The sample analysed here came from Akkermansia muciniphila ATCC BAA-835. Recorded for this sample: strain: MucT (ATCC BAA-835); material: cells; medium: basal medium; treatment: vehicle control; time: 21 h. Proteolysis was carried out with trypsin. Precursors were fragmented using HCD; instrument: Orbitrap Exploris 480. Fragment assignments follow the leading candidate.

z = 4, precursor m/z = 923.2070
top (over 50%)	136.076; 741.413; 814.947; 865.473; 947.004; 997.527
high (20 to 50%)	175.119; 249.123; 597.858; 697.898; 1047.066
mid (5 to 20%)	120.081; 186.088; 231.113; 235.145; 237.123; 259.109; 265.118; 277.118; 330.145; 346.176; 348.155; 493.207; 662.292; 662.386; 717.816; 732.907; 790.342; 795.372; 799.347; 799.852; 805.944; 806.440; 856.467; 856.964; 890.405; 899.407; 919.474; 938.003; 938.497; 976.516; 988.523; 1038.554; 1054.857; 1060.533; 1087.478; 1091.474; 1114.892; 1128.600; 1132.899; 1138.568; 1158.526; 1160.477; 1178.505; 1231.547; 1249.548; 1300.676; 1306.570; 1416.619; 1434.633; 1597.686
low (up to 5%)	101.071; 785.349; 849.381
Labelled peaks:
- y1, 175.119
- y10²⁺, 597.858
- y11²⁺, 662.386
- y12²⁺, 697.898
- y13²⁺, 741.413
- y14²⁺, 814.947
- y15²⁺, 865.473
- y16²⁺, 947.004
- y17²⁺, 997.527
- y18²⁺, 1047.066
- y19²⁺, 1128.600
- y28³⁺, 1060.533
- y29³⁺, 1114.892
- y30³⁺, 1138.568
- b2, 277.118
- b3, 348.155
- b9, 1091.474
- b10, 1178.505
- b11, 1249.548
- b12, 1306.570
- b13, 1434.633
- b13²⁺, 717.816
- b14, 1597.686
- b14²⁺, 799.347
- b16²⁺, 899.407
- y13-NH3²⁺, 732.907
- y14-H2O²⁺, 805.944
- y14-NH3²⁺, 806.440
- y15-H2O²⁺, 856.467
- y15-NH3²⁺, 856.964
- y16-H2O²⁺, 938.003
- y16-NH3²⁺, 938.497
- y18-NH3²⁺, 1038.554
- b2-H2O, 259.109
- b3-H2O, 330.145
- b4-H2O, 493.207
- b11-H2O, 1231.547
- b13-H2O, 1416.619
- b14-H2O²⁺, 790.342
- b16-H2O²⁺, 890.405
- a2, 249.123
- internal-GQ, 186.088
- internal-TY-CO, 237.123
- internal-TY, 265.118
- immonium Q, 101.071
- immonium F, 120.081
- immonium Y, 136.076
- b14²⁺ isotope, 799.852
Sequences that fit:
1. EFAYESNHLSAGQYVTYTFSAEPSAIRPIRER 99%
Mods: none; Theoretical neutral mass: 3688.7910 Da; Error: +2.1 ppm; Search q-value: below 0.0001; Protein match: Small ribosomal subunit protein bS6 (rpsF, B2UL25); Position in protein: 47-78; Taxon: Akkermansia muciniphila; Residues whose order the peaks leave open: E1-F2, E5-L9, P23-E31